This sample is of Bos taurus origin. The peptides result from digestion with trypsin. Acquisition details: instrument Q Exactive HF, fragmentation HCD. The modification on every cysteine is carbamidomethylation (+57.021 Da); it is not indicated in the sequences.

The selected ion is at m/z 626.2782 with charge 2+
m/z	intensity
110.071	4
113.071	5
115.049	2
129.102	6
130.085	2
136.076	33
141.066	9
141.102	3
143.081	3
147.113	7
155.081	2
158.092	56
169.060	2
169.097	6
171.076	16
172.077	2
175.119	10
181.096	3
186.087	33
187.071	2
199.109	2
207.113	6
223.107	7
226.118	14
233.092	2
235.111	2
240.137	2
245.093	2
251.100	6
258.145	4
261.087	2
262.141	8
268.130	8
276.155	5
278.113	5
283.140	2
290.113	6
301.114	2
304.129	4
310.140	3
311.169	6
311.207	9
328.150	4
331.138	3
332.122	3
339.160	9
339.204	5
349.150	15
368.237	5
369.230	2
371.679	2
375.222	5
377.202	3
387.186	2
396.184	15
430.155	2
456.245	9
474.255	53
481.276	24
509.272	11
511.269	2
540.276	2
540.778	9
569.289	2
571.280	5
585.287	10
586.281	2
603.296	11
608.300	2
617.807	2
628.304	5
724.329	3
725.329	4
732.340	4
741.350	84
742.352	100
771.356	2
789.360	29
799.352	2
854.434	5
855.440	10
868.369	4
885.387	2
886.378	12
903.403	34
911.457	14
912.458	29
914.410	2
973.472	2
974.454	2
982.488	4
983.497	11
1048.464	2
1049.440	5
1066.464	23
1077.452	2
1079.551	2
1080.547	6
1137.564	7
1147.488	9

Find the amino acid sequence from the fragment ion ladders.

Precursor m/z = 626.2782, charge = 2+, neutral mass = 1250.542 Da.

Reading from the C-terminal end, the y series starts at water plus a proton (19.018):
y1 147.113: +128.095 = K
y2 276.155: +129.042 = E
y3 377.202: +101.047 = T
y4 474.255: +97.053 = P
y5 603.296: +129.041 = E
y6 732.340: +129.044 = E
y7 789.360: +57.020 = G
y8 903.403: +114.043 = N
y9 1066.464: +163.061 = Y
MH+ - last y ion: 185.09 = possibly A + N, or G + Q

Reading from the N-terminal end, the b series starts at a proton (1.007):
b2 186.087: +185.080 = possibly A + N, or G + Q
b3 349.150: +163.063 = Y

From these steps alone: [gap 185.080]YNGEEPTEK.

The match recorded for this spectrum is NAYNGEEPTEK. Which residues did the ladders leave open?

185.080 Da is NA, whose residues add up to 185.080.
The peptide's calculated mass is 1250.542 Da.

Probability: 0.99
Peaks accounted for: 158.092: a2, 474.255: y4, 903.403: y8, 136.076: immonium Y, 186.087: b2, 789.360: y7, 1066.464: y9, 349.150: b3, 886.378: y8-NH3, 603.296: y5, 585.287: y5-H2O, 456.245: y4-H2O, 147.113: y1, 129.102: y1-H2O, 1049.440: y9-NH3, 276.155: y2, 258.145: y2-H2O, 328.150: int(EPT), 732.340: y6, 310.140: int(EPT-H2O), 331.138: b3-H2O, 377.202: y3, 332.122: b3-NH3, 130.085: y1-NH3, 301.114: int(NGE), 1048.464: y9-H2O, 771.356: y7-H2O, 885.387: y8-H2O, 169.060: b2-NH3, 430.155: int(NGEE)